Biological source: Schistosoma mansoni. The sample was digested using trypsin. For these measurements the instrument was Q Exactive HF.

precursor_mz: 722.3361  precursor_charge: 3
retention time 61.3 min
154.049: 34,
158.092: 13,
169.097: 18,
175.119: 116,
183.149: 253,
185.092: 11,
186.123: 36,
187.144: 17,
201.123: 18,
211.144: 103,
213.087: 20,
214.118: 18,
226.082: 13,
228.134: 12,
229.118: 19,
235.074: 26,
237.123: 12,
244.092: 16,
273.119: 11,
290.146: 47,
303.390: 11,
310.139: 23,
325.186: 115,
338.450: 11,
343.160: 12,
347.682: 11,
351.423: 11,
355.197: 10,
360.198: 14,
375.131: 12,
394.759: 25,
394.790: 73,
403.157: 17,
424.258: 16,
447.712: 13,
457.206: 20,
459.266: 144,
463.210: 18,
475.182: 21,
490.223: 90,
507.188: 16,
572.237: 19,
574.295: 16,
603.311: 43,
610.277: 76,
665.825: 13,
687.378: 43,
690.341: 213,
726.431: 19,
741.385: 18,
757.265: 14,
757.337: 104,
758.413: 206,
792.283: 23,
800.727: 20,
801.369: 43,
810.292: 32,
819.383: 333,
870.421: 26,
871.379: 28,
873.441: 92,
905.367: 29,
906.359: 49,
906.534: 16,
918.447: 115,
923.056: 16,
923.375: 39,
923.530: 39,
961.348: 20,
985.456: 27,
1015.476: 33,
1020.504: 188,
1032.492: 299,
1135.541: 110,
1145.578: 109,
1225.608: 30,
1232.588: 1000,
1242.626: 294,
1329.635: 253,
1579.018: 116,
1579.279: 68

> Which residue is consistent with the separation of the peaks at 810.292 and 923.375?
The peaks are 113.083 apart, matching leucine or isoleucine (L/I) with residue mass 113.084.

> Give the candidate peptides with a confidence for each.
1) SM(ox)SANSSELPINVESLAEDR | 99%

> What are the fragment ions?
158.092 -> y1-NH3; 175.119 -> y1; 235.074 -> b2; 273.119 -> y2-NH3; 290.146 -> y2; 325.186 -> int. PIN; 343.160 -> int. NVE; 375.131 -> b4-H2O; 424.258 -> int. PINV; 490.223 -> y4; 507.188 -> b5; 603.311 -> y5; 690.341 -> y6; 792.283 -> b8-H2O; 801.369 -> y7-H2O; 810.292 -> b8; 819.383 -> y7; 905.367 -> b9-H2O; 918.447 -> y8; 923.375 -> b9; 1015.476 -> y9-NH3; 1032.492 -> y9; 1145.578 -> y10; 1225.608 -> y11-NH3; 1242.626 -> y11
Likely co-fragmented peptide: LPPDFDALDVANR [z=2] - 211.144 -> b2; 360.198 -> y3; 459.266 -> y4; 574.295 -> y5; 687.378 -> y6; 758.413 -> y7; 873.441 -> y8; 1020.504 -> y9; 1135.541 -> y10; 1232.588 -> y11; 1329.635 -> y12